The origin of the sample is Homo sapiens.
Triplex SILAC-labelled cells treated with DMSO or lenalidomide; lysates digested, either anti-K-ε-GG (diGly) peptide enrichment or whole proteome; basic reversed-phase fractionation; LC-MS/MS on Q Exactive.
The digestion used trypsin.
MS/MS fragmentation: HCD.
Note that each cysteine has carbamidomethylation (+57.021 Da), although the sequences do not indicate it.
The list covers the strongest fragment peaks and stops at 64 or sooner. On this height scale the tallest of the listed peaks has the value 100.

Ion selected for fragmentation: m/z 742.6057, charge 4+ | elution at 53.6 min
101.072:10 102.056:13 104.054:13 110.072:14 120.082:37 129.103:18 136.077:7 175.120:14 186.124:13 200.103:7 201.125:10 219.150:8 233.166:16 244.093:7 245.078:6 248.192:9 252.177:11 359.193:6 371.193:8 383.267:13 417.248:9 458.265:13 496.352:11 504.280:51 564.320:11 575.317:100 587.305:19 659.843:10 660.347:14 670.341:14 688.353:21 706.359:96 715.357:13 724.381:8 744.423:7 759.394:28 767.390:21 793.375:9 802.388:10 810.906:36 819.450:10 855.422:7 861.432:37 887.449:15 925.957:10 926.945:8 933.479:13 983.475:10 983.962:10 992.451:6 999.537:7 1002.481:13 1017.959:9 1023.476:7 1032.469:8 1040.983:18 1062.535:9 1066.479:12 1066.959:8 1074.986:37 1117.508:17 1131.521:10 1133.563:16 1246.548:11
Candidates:
1. KETVETAQDDETSSQGKAENIMASLER, confident, 99%
PTMs: none
Molecular formula: C119H199N35O51S
Mass error: +5.5 ppm
Share of listed intensity explained: 78%
Bond coverage: 21 of 26
Neutral mass: 2966.394 Da
Stretches of unproven order: K1-T3, S14-Q15, G16-K17, L25-E26
Ion assignments: y1 = 175.120, y3 = 417.248, y4 = 504.280, y5 = 575.317, y6 = 706.359, y7 = 819.450, y8 = 933.479, y9 = 1062.535, y10 = 1133.563, y12²⁺ = 659.843, y14²⁺ = 767.390, y15²⁺ = 810.906, y16²⁺ = 861.432, y17²⁺ = 925.957, y18²⁺ = 983.475, y19²⁺ = 1040.983, b3 = 359.193, b4 = 458.265, b5 = 587.305, b6 = 688.353, b7 = 759.394, b8 = 887.449, b9 = 1002.481, b10 = 1117.508, b11 = 1246.548, b19²⁺ = 1017.959, b20²⁺ = 1074.986, b21²⁺ = 1131.521, y13-NH3²⁺ = 715.357, y15-NH3²⁺ = 802.388, y19-NH3²⁺ = 1032.469, b6-H2O = 670.341, b7-H2O²⁺ = 371.193, b20-NH3²⁺ = 1066.479, int GK = 186.124, int AQ = 200.103, int TV = 201.125, int QD = 244.093, int DE = 245.078, imm. Q = 101.072, imm. E = 102.056, imm. M = 104.054, y12²⁺+i = 660.347